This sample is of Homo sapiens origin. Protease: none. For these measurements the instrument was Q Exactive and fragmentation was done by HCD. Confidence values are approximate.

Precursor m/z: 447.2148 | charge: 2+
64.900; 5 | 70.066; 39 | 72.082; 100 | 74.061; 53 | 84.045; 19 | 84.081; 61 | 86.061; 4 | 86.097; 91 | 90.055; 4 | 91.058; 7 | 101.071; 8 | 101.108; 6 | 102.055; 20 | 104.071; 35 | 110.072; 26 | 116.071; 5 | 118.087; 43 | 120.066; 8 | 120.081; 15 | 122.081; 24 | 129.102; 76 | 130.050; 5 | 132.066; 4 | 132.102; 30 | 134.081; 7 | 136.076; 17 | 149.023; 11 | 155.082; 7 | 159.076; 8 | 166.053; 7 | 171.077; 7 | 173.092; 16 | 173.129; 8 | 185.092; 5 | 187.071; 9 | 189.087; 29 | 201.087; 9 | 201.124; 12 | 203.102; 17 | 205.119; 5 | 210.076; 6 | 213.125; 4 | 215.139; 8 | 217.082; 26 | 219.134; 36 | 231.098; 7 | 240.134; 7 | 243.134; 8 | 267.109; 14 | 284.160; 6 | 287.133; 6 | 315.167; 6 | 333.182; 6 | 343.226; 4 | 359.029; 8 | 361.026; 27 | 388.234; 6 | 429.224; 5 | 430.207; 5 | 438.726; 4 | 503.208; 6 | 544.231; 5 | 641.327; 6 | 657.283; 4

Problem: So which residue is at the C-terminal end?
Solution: Residue: valine (V).

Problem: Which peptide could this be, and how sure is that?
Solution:
- SETNAATTV: 98%

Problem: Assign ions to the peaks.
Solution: imm V 72.08, imm T 74.06, y1 118.09, y2 219.13, a2 189.09, b2 217.08, imm E 102.06, imm E-H2O 84.05, y2-H2O 201.12, b5 503.21, int TNA 287.13, b7-H2O 657.28